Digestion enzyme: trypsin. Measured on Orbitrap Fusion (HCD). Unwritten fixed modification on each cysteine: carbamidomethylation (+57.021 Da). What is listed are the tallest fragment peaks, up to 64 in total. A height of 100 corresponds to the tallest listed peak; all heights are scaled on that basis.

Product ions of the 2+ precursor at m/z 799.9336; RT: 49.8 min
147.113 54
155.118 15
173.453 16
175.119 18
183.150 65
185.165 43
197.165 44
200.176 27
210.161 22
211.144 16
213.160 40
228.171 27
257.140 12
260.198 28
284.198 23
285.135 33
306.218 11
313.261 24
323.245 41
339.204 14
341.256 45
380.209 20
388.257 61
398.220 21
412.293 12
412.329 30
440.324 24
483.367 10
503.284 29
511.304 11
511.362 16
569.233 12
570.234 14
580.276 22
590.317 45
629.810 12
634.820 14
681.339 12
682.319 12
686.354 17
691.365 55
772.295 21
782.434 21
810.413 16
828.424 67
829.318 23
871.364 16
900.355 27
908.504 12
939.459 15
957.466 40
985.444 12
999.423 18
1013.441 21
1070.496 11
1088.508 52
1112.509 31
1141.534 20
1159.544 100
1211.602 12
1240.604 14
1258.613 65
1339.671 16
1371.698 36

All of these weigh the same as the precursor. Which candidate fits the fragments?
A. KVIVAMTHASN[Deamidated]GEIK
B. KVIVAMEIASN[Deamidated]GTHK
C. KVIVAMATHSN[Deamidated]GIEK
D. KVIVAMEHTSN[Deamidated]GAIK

Answer: D

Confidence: 99%
Peaks accounted for: 147.11 -> y1; 185.17 -> VI-CO internal; 200.18 -> a2; 210.16 -> b2-H2O; 211.14 -> b2-NH3; 213.16 -> VI internal; 228.17 -> b2; 260.20 -> y2; 284.20 -> IVA internal; 313.26 -> a3; 323.25 -> b3-H2O; 341.26 -> b3; 388.26 -> y4; 412.33 -> a4; 440.32 -> b4; 483.37 -> a5; 503.28 -> y5; 511.36 -> b5; 580.28 -> y11(2+); 590.32 -> y6; 629.81 -> y12(2+); 634.82 -> b12(2+); 686.35 -> y13(2+); 691.37 -> y7; 810.41 -> y8-H2O; 828.42 -> y8; 908.50 -> b8; 939.46 -> y9-H2O; 957.47 -> y9; 1070.50 -> y10-H2O; 1088.51 -> y10; 1141.53 -> y11-H2O; 1159.54 -> y11; 1211.60 -> b11; 1240.60 -> y12-H2O; 1258.61 -> y12; 1339.67 -> b13; 1371.70 -> y13